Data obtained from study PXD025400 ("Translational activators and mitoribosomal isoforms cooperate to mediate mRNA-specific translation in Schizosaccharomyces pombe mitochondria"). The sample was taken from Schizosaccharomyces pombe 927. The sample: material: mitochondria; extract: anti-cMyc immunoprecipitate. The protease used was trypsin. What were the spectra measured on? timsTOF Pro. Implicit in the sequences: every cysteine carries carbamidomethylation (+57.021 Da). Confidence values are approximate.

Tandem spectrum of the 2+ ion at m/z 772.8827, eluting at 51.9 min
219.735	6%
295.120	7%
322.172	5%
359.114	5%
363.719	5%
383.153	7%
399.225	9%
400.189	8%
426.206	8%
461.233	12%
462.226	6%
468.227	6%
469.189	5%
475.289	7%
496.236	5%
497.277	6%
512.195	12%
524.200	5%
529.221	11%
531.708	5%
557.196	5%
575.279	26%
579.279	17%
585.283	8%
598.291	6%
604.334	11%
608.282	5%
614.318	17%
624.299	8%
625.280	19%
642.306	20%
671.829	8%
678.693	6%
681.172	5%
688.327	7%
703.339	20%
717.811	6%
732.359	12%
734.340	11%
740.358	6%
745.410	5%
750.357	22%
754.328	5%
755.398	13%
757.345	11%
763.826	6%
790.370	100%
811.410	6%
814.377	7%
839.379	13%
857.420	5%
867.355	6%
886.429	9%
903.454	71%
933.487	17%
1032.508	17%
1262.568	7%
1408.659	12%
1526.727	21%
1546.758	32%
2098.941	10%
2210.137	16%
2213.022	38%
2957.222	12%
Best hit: IGLDNEISQNNEAK [very high]
Elemental formula: C63H105N19O26 | Calculated monoisotopic mass: 1543.7478 Da | Explained intensity: 42% | Backbone bonds with an ion: 7 of 13 | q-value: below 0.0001 | Protein: Lysophospholipase NTE1 (nte1, Q9USJ4) | Precursor neutral mass: 1543.751 Da | Order taken from the database: I1-D4, N11-K14
Peaks accounted for:
219.735	6% unknown
295.120	7% unknown
322.172	5% unknown
359.114	5% unknown
363.719	5% unknown
383.153	7% unknown
399.225	9% b4
400.189	8% unknown
426.206	8% unknown
461.233	12% y4
462.226	6% unknown
468.227	6% unknown
469.189	5% unknown
475.289	7% unknown
496.236	5% b5-17
497.277	6% unknown
512.195	12% unknown
524.200	5% unknown
529.221	11% unknown
531.708	5% unknown
557.196	5% unknown
575.279	26% y5
579.279	17% unknown
585.283	8% unknown
598.291	6% unknown
604.334	11% unknown
608.282	5% unknown
614.318	17% a6
624.299	8% b6-18
625.280	19% b6-17
642.306	20% b6
671.829	8% unknown
678.693	6% unknown
681.172	5% unknown
688.327	7% unknown
703.339	20% y6
717.811	6% unknown
732.359	12% unknown
734.340	11% unknown
740.358	6% unknown
745.410	5% unknown
750.357	22% unknown
754.328	5% unknown
755.398	13% b7
757.345	11% unknown
763.826	6% unknown
790.370	100% y7
811.410	6% unknown
814.377	7% unknown
839.379	13% unknown
857.420	5% unknown
867.355	6% unknown
886.429	9% y8-17
903.454	71% y8
933.487	17% unknown
1032.508	17% y9
1262.568	7% unknown
1408.659	12% unknown
1526.727	21% unknown
1546.758	32% unknown
2098.941	10% unknown
2210.137	16% unknown
2213.022	38% unknown
2957.222	12% unknown